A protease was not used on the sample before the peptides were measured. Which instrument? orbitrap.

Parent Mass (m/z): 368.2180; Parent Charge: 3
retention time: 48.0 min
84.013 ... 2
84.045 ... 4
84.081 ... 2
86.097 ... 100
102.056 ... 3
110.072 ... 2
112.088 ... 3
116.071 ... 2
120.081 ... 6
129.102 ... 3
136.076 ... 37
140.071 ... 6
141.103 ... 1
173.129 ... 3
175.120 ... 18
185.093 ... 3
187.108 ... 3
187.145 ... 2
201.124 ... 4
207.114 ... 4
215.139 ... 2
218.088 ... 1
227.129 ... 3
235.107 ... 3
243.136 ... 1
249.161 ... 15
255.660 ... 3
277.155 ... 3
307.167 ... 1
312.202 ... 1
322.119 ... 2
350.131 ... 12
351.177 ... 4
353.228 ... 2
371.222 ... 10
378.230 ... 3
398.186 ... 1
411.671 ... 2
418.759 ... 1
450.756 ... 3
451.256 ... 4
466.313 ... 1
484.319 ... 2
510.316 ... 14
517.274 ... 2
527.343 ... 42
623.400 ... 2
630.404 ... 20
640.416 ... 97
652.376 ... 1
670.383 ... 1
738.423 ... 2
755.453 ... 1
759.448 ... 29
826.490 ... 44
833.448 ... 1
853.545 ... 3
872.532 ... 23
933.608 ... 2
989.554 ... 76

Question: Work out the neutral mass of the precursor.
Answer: 1101.632 Da, the result of (m/z minus 1.00728) times 3.

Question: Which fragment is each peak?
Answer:
* 175.12 = y1 +R
* 527.34 = y4 +PVR
* 755.45 = y6 +DI
* 378.23 = y6++
* 826.49 = y7 +A
* 989.55 = y8 +Y
* 277.16 = b2 +IY
* 510.32 = y4-NH3
* 255.66 = y4-NH3++
* 623.40 = y5-NH3
* 312.20 = y5-NH3++
* 738.42 = y6-NH3
* 249.16 = a2
* 207.11 = internal YA-CO
* 235.11 = internal YA
* 353.23 = internal PVR
* 466.31 = internal IPVR
* 86.10 = L/I immonium
* 112.09 = R-NH3 immonium
* 136.08 = Y immonium

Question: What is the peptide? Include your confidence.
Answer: IYADIPVRR
Confidence: 99%
Next best: nothing close